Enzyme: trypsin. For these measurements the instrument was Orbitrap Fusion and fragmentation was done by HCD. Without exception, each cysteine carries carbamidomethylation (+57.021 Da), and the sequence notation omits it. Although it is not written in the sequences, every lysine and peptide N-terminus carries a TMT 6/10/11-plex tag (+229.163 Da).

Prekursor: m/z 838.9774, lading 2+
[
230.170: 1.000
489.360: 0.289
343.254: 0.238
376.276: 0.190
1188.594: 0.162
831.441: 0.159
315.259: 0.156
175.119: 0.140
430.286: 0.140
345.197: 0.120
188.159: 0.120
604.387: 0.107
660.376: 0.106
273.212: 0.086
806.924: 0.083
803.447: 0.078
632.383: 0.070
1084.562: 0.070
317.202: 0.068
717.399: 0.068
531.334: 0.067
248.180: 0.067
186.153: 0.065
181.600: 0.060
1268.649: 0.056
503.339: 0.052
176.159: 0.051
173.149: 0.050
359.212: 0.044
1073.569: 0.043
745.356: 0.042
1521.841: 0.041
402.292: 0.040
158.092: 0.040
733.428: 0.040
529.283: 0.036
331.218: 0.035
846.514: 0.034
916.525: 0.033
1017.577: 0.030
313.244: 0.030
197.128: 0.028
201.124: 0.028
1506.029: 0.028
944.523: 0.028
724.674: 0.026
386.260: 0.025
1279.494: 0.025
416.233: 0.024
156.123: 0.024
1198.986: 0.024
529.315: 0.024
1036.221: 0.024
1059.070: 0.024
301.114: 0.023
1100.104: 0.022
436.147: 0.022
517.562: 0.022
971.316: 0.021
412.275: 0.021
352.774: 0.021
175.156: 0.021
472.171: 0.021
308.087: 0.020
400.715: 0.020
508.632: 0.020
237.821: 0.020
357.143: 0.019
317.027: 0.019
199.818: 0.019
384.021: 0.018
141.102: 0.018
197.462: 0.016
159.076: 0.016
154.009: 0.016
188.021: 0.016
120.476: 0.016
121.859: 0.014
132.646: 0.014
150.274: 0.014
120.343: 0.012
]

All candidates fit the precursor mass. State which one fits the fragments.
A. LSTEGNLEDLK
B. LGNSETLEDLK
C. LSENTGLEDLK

Option: A; peptide: LSTEGNLEDLK.

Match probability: 0.99
Marked peaks:
376.276 → y1
489.360 → y2
604.387 → y3
733.428 → y4
846.514 → y5
1017.577 → y7
343.254 → b1
430.286 → b2
531.334 → b3
660.376 → b4
717.399 → b5
831.441 → b6
944.523 → b7
1073.569 → b8
1188.594 → b9
412.275 → b2-H2O
315.259 → a1
402.292 → a2
503.339 → a3
632.383 → a4
803.447 → a6
916.525 → a7
301.114 → int. EGN
230.170 → cleaved tag